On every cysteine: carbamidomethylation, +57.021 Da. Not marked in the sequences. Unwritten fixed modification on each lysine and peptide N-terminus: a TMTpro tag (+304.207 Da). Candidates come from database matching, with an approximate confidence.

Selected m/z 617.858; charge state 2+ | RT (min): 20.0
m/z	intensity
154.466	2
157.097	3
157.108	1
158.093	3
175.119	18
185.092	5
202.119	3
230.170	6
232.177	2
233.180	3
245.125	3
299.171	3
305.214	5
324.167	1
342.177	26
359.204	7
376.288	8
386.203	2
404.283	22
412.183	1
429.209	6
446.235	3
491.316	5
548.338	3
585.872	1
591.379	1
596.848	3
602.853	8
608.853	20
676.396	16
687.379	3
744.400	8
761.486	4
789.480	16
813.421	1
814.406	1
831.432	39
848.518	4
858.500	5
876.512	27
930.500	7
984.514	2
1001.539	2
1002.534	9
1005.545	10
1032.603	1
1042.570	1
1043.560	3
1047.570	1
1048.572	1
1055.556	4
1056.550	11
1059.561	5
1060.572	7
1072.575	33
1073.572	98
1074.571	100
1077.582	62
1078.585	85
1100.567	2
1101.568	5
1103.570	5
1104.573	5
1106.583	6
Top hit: VSGAGLSPSR (99%)
Modifications: only the fixed ones
Elemental formula: C46[13C]7H92N14[15N]2O17
Theoretical neutral mass: 1233.7002 Da
Matched intensity: 34%
Bonds covered: 7 of 9
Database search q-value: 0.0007
Taxon: Mus musculus
Precursor neutral mass: 1233.701 Da
Fragment ions:
154.466	2	n/a
157.097	3	n/a
157.108	1	y1-H2O
158.093	3	y1-NH3
175.119	18	y1
185.092	5	n/a
202.119	3	n/a
230.170	6	n/a
232.177	2	n/a
233.180	3	n/a
245.125	3	y2-NH3
299.171	3	GAGL internal
305.214	5	whole tag
324.167	1	n/a
342.177	26	y3-NH3
359.204	7	y3
376.288	8	a1
386.203	2	n/a
404.283	22	b1
412.183	1	n/a
429.209	6	y4-NH3
446.235	3	y4
491.316	5	b2
548.338	3	b3
585.872	1	n/a
591.379	1	n/a
596.848	3	n/a
602.853	8	n/a
608.853	20	precursor-H2O++
676.396	16	b5
687.379	3	y7
744.400	8	y8
761.486	4	a6
789.480	16	b6
813.421	1	y9-H2O
814.406	1	y9-NH3
831.432	39	y9
848.518	4	a7
858.500	5	b7-H2O
876.512	27	b7
930.500	7	n/a
984.514	2	n/a
1001.539	2	n/a
1002.534	9	n/a
1005.545	10	n/a
1032.603	1	n/a
1042.570	1	n/a
1043.560	3	n/a
1047.570	1	n/a
1048.572	1	n/a
1055.556	4	n/a
1056.550	11	n/a
1059.561	5	n/a
1060.572	7	n/a
1072.575	33	n/a
1073.572	98	n/a
1074.571	100	n/a
1077.582	62	n/a
1078.585	85	n/a
1100.567	2	n/a
1101.568	5	n/a
1103.570	5	n/a
1104.573	5	n/a
1106.583	6	n/a

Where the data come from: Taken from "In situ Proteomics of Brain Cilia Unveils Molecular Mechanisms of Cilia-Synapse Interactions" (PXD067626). Taxonomy: Mus musculus. Sample conditions: extract: streptavidin-enriched biotinylated proteins; fraction: fraction 7. Proteins were subjected to digestion with trypsin. Fragmented by HCD.